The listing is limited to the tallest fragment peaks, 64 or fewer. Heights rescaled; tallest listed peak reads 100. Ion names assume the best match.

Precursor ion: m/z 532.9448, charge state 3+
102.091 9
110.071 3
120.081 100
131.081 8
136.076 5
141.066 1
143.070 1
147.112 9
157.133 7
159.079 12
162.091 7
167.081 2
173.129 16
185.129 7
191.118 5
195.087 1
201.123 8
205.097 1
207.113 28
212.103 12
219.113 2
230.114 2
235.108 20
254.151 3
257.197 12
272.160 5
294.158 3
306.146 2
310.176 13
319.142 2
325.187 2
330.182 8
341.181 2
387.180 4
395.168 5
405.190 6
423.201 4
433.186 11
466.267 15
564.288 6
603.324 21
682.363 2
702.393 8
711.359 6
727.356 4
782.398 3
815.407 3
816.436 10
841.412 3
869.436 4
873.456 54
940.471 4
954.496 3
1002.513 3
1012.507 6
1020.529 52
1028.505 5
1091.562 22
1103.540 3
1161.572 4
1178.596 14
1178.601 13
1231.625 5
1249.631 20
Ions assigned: 147.112 = y1+; 310.176 = y2+; 466.267 = y4+; 603.324 = y5+; 702.393 = y6+; 816.436 = y7+; 873.456 = y8+; 1020.529 = y9+; 1091.562 = y10+; 1178.596 = y11+; 1249.631 = y12+; 235.108 = b2+; 1161.572 = y11-NH3+; 1231.625 = y12-H2O+; 330.182 = b3-H2O+; 207.113 = a2+; 157.133 = internal IA-CO; 173.129 = internal SI-CO; 185.129 = internal IA; 191.118 = internal AF-CO; 195.087 = internal HG; 201.123 = internal SI; 205.097 = internal FG; 212.103 = internal ASA-H2O; 219.113 = internal AF; 230.114 = internal ASA; 254.151 = internal SIA-H2O; 272.160 = internal SIA; 294.158 = internal VHG; 306.146 = internal SAF; 319.142 = internal FGN; 110.071 = Imm-H; 120.081 = Imm-F; 136.076 = Imm-Y
Best hit: FSIASAFGNVHGVYK (0.99)
Molecular formula: C75H109N19O20
Error: +1.8 ppm
Explained intensity: 76%
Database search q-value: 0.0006
Peptide ends: one end was not made by the enzyme
Order taken from the database: F1-S2, G12-V13

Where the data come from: Digest: trypsin.